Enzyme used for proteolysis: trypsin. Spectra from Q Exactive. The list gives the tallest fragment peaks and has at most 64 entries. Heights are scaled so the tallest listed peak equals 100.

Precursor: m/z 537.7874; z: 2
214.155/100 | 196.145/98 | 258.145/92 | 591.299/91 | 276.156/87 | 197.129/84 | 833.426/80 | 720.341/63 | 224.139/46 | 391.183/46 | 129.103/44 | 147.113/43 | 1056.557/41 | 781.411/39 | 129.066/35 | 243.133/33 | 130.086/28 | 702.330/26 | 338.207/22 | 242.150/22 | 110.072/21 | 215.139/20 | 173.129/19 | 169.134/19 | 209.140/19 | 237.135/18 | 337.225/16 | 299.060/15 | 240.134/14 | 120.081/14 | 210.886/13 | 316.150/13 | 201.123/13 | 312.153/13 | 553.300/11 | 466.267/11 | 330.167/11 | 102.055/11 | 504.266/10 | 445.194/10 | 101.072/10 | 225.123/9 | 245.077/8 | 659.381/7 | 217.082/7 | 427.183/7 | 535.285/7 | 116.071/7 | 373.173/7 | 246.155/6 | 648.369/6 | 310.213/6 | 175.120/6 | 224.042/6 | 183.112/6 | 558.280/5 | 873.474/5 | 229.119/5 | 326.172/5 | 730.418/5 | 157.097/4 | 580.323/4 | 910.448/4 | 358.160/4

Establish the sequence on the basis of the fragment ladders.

The neutral mass of the precursor (m/z 537.7874, 2+) is 1073.560 Da.

Series: y; read from: C-terminus; start: water plus a proton (19.018):
y1 147.113: +128.095 = K
y2 276.156: +129.043 = E
y3 391.183: +115.027 = D
y4 504.266: +113.083 = L/I
y5 591.299: +87.033 = S
y6 720.341: +129.042 = E
y7 833.426: +113.085 = L/I
Gap from the last y ion to MH+: 241.14 = maybe L/I + Q; order not shown

Combined: (241.14 Da)LESLDEK. These steps give only the mass of each gap. I and L are not distinguished.

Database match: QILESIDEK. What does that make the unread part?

241.14 Da is QI, whose residues add up to 241.143.
Whole peptide: calculated 1073.560 Da, measured 1073.560.

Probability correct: 0.99
Identified fragments: 214.155: a2 | 258.145: y2-H2O | 591.299: y5 | 276.156: y2 | 833.426: y7 | 720.341: y6 | 224.139: b2-H2O | 391.183: y3 | 129.103: y1-H2O | 147.113: y1 | 781.411: b7-H2O | 243.133: internal LE | 130.086: y1-NH3 | 702.330: y6-H2O | 338.207: b3-NH3 | 242.150: b2 | 215.139: internal LE-CO | 173.129: internal SI-CO | 337.225: b3-H2O | 316.150: internal SID | 201.123: internal SI | 312.153: internal LES-H2O | 553.300: b5-H2O | 466.267: b4-H2O | 330.167: internal LES | 102.055: imm(E) | 504.266: y4 | 445.194: internal ESID | 101.072: a1 | 225.123: b2-NH3 | 245.077: internal DE | 217.082: internal ES | 373.173: y3-H2O | 183.112: internal SI-H2O | 229.119: internal ID | 910.448: b8-H2O | 358.160: internal IDE